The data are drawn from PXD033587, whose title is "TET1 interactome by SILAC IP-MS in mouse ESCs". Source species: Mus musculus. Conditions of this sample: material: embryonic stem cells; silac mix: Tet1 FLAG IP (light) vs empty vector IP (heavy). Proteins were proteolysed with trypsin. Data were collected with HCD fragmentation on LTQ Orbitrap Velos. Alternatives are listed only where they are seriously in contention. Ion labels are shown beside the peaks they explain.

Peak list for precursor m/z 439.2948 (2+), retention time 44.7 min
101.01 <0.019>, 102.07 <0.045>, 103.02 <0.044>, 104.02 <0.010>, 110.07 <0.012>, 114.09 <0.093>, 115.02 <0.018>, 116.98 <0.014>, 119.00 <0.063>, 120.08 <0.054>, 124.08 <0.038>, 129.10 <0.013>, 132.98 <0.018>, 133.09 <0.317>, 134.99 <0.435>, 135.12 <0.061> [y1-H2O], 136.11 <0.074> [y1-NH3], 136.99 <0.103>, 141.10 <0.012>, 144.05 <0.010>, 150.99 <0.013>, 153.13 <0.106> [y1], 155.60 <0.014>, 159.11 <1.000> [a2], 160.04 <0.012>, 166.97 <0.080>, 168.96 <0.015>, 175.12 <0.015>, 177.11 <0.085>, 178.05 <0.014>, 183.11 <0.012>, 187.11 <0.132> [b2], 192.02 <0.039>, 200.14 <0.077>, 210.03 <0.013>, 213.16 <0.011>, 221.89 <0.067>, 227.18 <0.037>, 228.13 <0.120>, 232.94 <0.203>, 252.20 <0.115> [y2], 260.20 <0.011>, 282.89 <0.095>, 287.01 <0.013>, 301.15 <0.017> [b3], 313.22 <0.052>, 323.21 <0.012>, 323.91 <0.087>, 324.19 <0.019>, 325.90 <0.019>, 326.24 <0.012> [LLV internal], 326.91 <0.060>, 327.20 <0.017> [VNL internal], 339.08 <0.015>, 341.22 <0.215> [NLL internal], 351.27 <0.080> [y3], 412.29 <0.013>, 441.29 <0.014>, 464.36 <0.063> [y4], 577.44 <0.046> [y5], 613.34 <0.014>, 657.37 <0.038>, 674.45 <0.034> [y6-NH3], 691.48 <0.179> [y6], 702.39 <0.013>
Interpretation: SVNLLVVK[+6.0201] (near certain)
Modifications: a heavy SILAC label on K8
Calculated monoisotopic mass: 876.5740 Da
Mass error: +1.2 ppm
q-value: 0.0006
Protein: Cytoskeleton-associated protein 5 (Ckap5, A2AGT5)
Precursor neutral mass: 876.575 Da
Order not shown by the fragments: S1-V2